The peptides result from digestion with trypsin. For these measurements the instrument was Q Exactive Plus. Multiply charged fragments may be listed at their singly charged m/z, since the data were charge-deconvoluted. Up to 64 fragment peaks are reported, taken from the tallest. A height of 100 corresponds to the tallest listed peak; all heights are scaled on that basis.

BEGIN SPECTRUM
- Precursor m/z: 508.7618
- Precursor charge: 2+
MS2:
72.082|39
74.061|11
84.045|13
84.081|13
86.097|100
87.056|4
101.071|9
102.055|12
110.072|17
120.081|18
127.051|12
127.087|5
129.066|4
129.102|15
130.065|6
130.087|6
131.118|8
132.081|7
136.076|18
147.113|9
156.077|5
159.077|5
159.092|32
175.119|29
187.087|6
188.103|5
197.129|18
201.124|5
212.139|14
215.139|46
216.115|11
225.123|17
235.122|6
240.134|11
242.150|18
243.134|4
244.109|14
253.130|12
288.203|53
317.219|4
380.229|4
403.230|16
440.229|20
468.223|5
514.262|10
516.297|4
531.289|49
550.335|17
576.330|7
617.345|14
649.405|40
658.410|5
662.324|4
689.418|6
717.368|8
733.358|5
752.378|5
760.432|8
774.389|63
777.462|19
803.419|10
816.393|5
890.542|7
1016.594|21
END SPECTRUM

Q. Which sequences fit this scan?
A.
  ELGWQDIR - 0.99

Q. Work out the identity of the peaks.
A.
- imm. L/I, 86.10
- y6, 774.39
- y2, 288.20
- y4, 531.29
- a2, 215.14
- imm. W, 159.09
- y1, 175.12
- b2-H2O, 225.12
- y3, 403.23
- GW internal, 244.11
- imm. E-H2O, 84.05
- a1, 102.06
- GW-CO internal, 216.12
- y4-NH3, 514.26
- imm. Q, 101.07
- y5, 717.37
- b4-H2O, 468.22
- b2, 243.13

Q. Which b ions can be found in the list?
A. b2.

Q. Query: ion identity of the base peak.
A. What appears at m/z 86.097 is imm. L/I, namely the immonium ion of leucine or isoleucine.

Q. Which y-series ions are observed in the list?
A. y1, y2, y3, y4, y5 and y6.

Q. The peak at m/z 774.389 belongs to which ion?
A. The ion y6 gives the peak at m/z 774.389; it corresponds to the last 6 residues (GWQDIR), charge 1+.